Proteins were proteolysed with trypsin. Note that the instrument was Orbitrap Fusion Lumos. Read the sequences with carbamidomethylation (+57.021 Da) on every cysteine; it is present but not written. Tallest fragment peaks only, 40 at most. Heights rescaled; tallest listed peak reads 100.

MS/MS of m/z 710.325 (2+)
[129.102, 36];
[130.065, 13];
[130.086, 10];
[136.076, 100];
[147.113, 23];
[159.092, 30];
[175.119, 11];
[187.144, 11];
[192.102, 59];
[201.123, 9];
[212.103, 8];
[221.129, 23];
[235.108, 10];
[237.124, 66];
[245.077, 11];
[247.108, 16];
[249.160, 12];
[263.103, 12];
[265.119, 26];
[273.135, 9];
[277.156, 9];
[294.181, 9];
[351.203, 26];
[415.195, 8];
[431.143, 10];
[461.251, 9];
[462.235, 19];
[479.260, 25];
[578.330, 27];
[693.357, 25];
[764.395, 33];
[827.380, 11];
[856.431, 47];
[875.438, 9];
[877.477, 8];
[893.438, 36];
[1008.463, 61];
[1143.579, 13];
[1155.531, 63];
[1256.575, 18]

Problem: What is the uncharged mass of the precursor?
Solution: 1418.635 Da, found by subtracting 1.00728 from the m/z and multiplying the difference by 2.

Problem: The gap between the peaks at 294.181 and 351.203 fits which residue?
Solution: The match is glycine (G): gap 57.022, residue mass 57.021.

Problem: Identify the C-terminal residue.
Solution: Lysine, i.e. K.

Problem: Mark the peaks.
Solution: y1+ +K at 147.113, y2+ +F at 294.181, y3+ +G at 351.203, y4+ +Q at 479.260, y5+ +V at 578.330, y6+ +D at 693.357, y7+ +A at 764.395, y8+ +E at 893.438, y9+ +D at 1008.463, y10+ +F at 1155.531, y11+ +T at 1256.575, b2+ +YT at 265.119, y1-H2O+ at 129.102, y1-NH3+ at 130.086, y2-NH3+ at 277.156, y4-H2O+ at 461.251, y4-NH3+ at 462.235, b2-H2O+ at 247.108, a2+ at 237.124, internal FD-CO at 235.108, internal DE at 245.077, internal FD at 263.103, internal DEAD at 431.143, imm Y at 136.076

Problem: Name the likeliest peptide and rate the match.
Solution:
#1 YTFDEADVQGFK [99%]

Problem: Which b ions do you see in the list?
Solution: b2.

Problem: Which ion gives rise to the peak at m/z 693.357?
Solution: The peak at m/z 693.357 belongs to y6+, i.e. the last 6 residues (DVQGFK), charge 1+.

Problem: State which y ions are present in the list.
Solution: y1, y2, y3, y4, y5, y6, y7, y8, y9, y10 and y11.